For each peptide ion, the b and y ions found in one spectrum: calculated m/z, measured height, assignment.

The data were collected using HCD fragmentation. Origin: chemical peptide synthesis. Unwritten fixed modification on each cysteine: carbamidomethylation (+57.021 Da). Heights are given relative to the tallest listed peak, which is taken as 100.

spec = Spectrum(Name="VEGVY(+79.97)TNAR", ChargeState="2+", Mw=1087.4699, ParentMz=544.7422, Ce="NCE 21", peak_mz=[175.119, 229.118, 286.140, 385.208, 402.176, 430.687, 461.247, 495.208, 628.238, 704.276, 803.345, 860.366, 914.366, 989.409], abundance=[4, 54, 13, 14, 4, 75, 10, 38, 1, 47, 8, 100, 1, 4], ion=["y1", "b2", "b3", "b4", "y6++", "y7++", "y4", "y8++", "b5", "y5", "y6", "y7", "b8", "y8"])

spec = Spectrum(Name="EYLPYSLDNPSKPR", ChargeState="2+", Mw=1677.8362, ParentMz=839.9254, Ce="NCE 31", peak_mz=[175.119, 272.172, 293.113, 400.267, 406.197, 487.299, 503.250, 507.272, 584.352, 588.804, 637.330, 693.872, 698.394, 753.345, 813.421, 926.505, 1013.537, 1176.601, 1273.654, 1386.738], abundance=[3, 19, 60, 2, 6, 2, 1, 6, 20, 5, 100, 19, 31, 1, 17, 12, 25, 12, 66, 2], ion=["y1", "y2", "b2", "y3", "b3", "y4", "b4", "y9++", "y5", "y10++", "y11++", "y12++", "y6", "b6", "y7", "y8", "y9", "y10", "y11", "y12"])

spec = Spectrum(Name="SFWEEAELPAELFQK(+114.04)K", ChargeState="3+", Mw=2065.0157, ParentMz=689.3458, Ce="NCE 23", peak_mz=[147.113, 235.108, 421.187, 517.309, 537.801, 550.230, 594.343, 664.378, 694.383, 758.904, 777.462, 823.425, 879.352, 906.504, 916.465, 1074.594], abundance=[17, 65, 22, 11, 53, 7, 13, 20, 22, 39, 9, 53, 16, 11, 100, 47], ion=["y1", "b2", "b3", "y3", "y8++", "b4", "y9++", "y4", "y11++", "y12++", "y5", "y13++", "b7", "y6", "y14++", "y8"])

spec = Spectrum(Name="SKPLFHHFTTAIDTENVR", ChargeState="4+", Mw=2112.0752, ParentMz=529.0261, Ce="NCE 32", peak_mz=[157.097, 175.119, 216.134, 274.187, 309.664, 388.230, 497.767, 499.261, 517.273, 548.290, 575.958, 598.814, 618.321, 634.333, 690.875, 710.398, 733.348, 748.388, 846.432, 847.457, 863.433], abundance=[4, 38, 38, 26, 10, 73, 5, 14, 60, 9, 2, 28, 72, 75, 10, 4, 100, 19, 9, 6, 3], ion=["b3++", "y1", "b2", "y2", "y5++", "y3", "b8++", "b13+++", "y4", "b9++", "b15+++", "b10++", "y5", "b11++", "b12++", "b6", "y6", "b13++", "y7", "b7", "b15++"])

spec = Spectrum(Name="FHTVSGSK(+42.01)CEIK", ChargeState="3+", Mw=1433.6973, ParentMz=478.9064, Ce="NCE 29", peak_mz=[147.113, 260.197, 275.139, 285.135, 360.191, 386.182, 389.239, 403.707, 432.218, 485.251, 549.270, 572.283, 629.304, 716.336, 719.376, 806.408, 863.429, 886.442, 950.461, 1175.515], abundance=[57, 39, 4, 55, 14, 21, 11, 10, 5, 4, 100, 11, 16, 12, 45, 17, 13, 8, 8, 3], ion=["y1", "y2", "y4++", "b2", "y5++", "b3", "y3", "y6++", "y7++", "b4", "y4", "b5", "b6", "b7", "y5", "y6", "y7", "b8", "y8", "b10"])

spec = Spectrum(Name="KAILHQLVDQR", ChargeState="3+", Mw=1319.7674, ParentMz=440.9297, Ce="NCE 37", peak_mz=[175.119, 200.139, 282.187, 303.178, 313.223, 346.216, 418.204, 426.307, 448.241, 452.292, 504.783, 517.273, 561.325, 563.366, 596.844, 630.357, 691.425, 758.416, 895.474, 1008.559], abundance=[26, 3, 14, 100, 5, 7, 26, 9, 22, 6, 3, 46, 2, 16, 3, 57, 2, 33, 17, 5], ion=["y1", "b2", "b5++", "y2", "b3", "b6++", "y3", "b4", "y7++", "b8++", "y8++", "y4", "y9++", "b5", "y10++", "y5", "b6", "y6", "y7", "y8"])

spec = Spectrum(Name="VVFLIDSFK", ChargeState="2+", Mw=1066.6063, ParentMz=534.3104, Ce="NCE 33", peak_mz=[147.113, 199.144, 294.181, 346.213, 381.213, 435.242, 459.297, 496.240, 609.324, 722.408, 869.477, 968.545], abundance=[4, 43, 5, 9, 15, 3, 1, 17, 34, 26, 100, 8], ion=["y1", "b2", "y2", "b3", "y3", "y7++", "b4", "y4", "y5", "y6", "y7", "y8"])

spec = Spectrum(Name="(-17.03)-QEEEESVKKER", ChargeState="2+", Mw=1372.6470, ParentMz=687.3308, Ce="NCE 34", peak_mz=[175.119, 241.082, 304.162, 330.214, 370.124, 373.730, 432.257, 438.251, 499.167, 502.772, 560.352, 567.293, 628.210, 631.815, 659.420, 715.242, 746.452, 875.495, 1004.537, 1070.500, 1133.580, 1199.543], abundance=[57, 77, 41, 3, 68, 30, 82, 34, 39, 34, 100, 31, 14, 2, 43, 7, 94, 44, 17, 6, 4, 8], ion=["y1", "b2", "y2", "y5++", "b3", "y6++", "y3", "y7++", "b4", "y8++", "y4", "y9++", "b5", "y10++", "y5", "b6", "y6", "y7", "y8", "b9", "y9", "b10"])

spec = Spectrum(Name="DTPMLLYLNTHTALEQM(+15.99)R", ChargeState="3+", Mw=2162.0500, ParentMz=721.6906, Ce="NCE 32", peak_mz=[175.119, 217.082, 314.135, 322.154, 445.175, 450.213, 501.245, 551.769, 558.259, 579.255, 608.791, 650.324, 665.333, 671.343, 692.340, 746.864, 763.377, 803.406, 834.407, 859.948, 864.424, 925.469, 947.491, 973.995, 1001.483, 1102.531, 1216.574, 1329.658, 1492.721], abundance=[11, 30, 13, 4, 16, 18, 13, 8, 14, 15, 25, 40, 45, 5, 21, 89, 34, 97, 2, 100, 38, 40, 3, 31, 20, 13, 15, 9, 4], ion=["y1", "b2", "b3", "y2", "b4", "y3", "y8++", "y9++", "b5", "y4", "y10++", "b11++", "y11++", "b6", "y5", "y12++", "y6", "y13++", "b7", "y14++", "y7", "y15++", "b8", "y16++", "y8", "y9", "y10", "y11", "y12"])

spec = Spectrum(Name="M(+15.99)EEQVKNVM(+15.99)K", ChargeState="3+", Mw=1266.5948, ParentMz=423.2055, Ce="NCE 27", peak_mz=[147.113, 277.085, 294.148, 318.181, 367.715, 393.217, 406.128, 431.744, 496.266, 507.260, 534.186, 560.787, 633.255, 635.354, 734.423], abundance=[56, 19, 38, 31, 19, 19, 12, 38, 100, 94, 12, 88, 6, 44, 12], ion=["y1", "b2", "y2", "y5++", "y6++", "y3", "b3", "y7++", "y8++", "y4", "b4", "y9++", "b5", "y5", "y6"])

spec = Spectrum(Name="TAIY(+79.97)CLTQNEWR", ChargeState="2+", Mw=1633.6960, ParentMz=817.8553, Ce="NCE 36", peak_mz=[173.092, 175.119, 286.176, 361.198, 490.241, 604.284, 732.342, 833.390, 946.474, 1106.505, 1349.534], abundance=[45, 42, 8, 44, 8, 22, 34, 100, 50, 92, 57], ion=["b2", "y1", "b3", "y2", "y3", "y4", "y5", "y6", "y7", "y8", "y9"])

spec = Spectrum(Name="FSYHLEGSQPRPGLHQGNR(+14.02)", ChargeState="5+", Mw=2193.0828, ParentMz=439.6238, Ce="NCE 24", peak_mz=[189.135, 235.108, 244.632, 268.119, 313.162, 360.199, 382.548, 446.741, 473.252, 488.258, 516.266, 535.230, 553.961, 573.318, 599.647, 680.863, 709.374, 728.852, 773.895, 785.394, 830.437], abundance=[2, 17, 3, 4, 12, 32, 6, 6, 65, 44, 68, 8, 100, 45, 65, 3, 49, 15, 23, 8, 3], ion=["y1", "b2", "y4++", "b4++", "y5++", "y3", "y10+++", "y8++", "y13+++", "y4", "y14+++", "b4", "y15+++", "y10++", "y16+++", "y12++", "y13++", "b13++", "y14++", "b14++", "y15++"])

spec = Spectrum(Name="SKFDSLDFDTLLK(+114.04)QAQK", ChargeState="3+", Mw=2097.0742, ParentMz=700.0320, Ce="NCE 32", peak_mz=[147.113, 216.134, 275.171, 346.208, 363.203, 415.248, 471.790, 474.267, 478.230, 522.314, 528.238, 565.262, 578.761, 678.346, 716.405, 793.373, 810.933, 829.489, 912.462, 940.441, 941.981, 942.573, 1043.621, 1055.468, 1156.516, 1158.648, 1269.600, 1305.716, 1382.684, 1420.743], abundance=[24, 33, 11, 26, 14, 17, 6, 43, 15, 2, 3, 8, 9, 16, 97, 38, 4, 100, 3, 11, 7, 32, 23, 30, 28, 15, 18, 6, 7, 9], ion=["y1", "b2", "y2", "y3", "b3", "y6++", "y7++", "y4", "b4", "y8++", "b9++", "b5", "b10++", "b6", "y5", "b7", "y13++", "y6", "b15++", "b8", "y15++", "y7", "y8", "b9", "b10", "y9", "b11", "y10", "b12", "y11"])